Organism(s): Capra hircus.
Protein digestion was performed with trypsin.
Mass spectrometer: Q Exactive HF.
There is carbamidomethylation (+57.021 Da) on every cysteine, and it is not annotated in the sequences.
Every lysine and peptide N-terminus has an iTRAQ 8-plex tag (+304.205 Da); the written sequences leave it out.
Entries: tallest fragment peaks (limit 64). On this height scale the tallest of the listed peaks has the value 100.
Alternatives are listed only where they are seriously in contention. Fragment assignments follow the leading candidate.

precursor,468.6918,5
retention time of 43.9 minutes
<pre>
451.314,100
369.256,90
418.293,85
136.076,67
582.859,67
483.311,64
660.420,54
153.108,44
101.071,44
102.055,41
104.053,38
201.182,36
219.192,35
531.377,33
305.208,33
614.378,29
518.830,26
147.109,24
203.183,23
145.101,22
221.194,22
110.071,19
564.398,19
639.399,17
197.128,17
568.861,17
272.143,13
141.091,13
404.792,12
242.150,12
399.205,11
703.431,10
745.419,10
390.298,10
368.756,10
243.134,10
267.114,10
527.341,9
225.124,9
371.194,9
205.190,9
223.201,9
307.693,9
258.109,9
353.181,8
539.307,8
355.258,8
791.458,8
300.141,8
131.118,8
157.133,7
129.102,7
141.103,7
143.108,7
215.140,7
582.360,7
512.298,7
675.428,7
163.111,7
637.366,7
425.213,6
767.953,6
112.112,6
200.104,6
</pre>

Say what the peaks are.
101.071 [imm. Q], 102.055 [imm. E], 305.208 [intact tag], 369.256 [b1++], 451.314 [y1], 483.311 [b3++], 518.830 [b4++], 564.398 [y2], 582.859 [b5++], 639.399 [b6++], 675.428 [y3-NH3], 703.431 [b7++], 767.953 [b8++]

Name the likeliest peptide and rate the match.
KVEAQLQELQLK
Estimated probability: 99%

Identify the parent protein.
Myosin-9 (A0A8C2N6Z5), residues 1336 to 1347; it is shared, with other genes numbering 5.

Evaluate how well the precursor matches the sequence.
Expected m/z 468.6943; deviation -5.4 ppm.